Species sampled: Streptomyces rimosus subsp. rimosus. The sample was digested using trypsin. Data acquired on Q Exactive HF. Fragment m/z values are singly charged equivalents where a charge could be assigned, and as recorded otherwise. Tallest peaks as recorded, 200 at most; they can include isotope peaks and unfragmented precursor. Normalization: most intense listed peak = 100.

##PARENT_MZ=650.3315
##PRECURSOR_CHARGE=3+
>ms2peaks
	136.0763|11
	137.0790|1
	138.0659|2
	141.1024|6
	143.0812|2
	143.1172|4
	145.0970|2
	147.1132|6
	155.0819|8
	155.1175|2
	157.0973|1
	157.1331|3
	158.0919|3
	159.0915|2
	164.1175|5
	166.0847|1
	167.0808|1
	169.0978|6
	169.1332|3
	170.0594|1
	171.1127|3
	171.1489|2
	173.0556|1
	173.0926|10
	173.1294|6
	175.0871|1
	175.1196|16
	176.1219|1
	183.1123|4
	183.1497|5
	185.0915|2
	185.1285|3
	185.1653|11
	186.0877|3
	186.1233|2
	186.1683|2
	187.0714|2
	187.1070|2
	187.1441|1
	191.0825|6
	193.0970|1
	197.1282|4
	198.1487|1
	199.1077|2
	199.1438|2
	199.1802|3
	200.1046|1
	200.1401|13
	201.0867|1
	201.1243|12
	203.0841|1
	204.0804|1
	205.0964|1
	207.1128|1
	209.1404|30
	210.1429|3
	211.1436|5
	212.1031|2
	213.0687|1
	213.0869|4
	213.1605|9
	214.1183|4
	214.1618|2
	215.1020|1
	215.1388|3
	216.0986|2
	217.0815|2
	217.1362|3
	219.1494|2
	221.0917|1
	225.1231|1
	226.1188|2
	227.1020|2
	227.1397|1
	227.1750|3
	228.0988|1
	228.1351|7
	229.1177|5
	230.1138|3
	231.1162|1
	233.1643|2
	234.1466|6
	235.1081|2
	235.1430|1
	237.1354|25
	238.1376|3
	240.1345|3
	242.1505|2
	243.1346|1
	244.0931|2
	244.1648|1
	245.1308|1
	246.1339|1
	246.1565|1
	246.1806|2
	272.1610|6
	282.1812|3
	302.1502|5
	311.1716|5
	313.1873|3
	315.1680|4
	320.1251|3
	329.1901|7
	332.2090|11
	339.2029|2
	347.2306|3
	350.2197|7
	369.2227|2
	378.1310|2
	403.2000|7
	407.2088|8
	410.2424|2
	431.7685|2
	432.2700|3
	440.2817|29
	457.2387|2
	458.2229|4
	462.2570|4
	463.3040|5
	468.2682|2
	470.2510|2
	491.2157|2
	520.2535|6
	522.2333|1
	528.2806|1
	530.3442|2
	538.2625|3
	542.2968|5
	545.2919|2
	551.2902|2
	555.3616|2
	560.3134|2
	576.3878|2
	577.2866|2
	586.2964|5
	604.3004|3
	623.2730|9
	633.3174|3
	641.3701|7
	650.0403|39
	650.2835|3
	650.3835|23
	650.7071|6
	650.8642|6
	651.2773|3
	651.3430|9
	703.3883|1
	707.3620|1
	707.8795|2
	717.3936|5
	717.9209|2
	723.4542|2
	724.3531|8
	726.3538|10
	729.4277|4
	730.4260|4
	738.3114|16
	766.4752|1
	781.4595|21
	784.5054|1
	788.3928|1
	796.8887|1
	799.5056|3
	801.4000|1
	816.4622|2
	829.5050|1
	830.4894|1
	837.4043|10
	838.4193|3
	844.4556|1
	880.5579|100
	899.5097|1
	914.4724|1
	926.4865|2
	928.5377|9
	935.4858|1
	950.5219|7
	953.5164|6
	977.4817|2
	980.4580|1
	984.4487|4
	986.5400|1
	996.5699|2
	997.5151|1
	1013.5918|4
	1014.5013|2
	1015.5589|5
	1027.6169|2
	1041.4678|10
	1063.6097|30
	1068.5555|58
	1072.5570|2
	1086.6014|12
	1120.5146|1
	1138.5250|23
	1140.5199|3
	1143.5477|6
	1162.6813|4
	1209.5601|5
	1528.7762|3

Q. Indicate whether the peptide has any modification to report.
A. No, nothing to report.

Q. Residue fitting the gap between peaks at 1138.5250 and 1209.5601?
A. That is a gap of 71.0351, so it matches alanine (A) (residue mass 71.0371).

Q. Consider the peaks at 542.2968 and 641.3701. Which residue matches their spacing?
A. The distance between the peaks is 99.0733, which fits the residue mass of valine (V), 99.0684.

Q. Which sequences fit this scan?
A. NITVNVVAPGFVDTDMTR 0.99

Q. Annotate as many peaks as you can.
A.
y1-NH3	158.0919
y1	175.1196
y1 M+1	176.1219
a2	200.1401
b2	228.1351
b3-H2O	311.1716
y3	407.2088
b4-H2O	410.2424
y4	522.2333
b5	542.2968
b6	641.3701
y6	738.3114
y8	984.4487
y9	1041.4678
y10-H2O	1120.5146
y10	1138.5250
y11	1209.5601

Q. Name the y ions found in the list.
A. y1, y3, y4, y6, y8, y9, y10 and y11.

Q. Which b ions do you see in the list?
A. b2, b5 and b6.

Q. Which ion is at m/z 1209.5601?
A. m/z 1209.5601 is assigned as y11, that is, the last 11 residues (APGFVDTDMTR), charge 1+.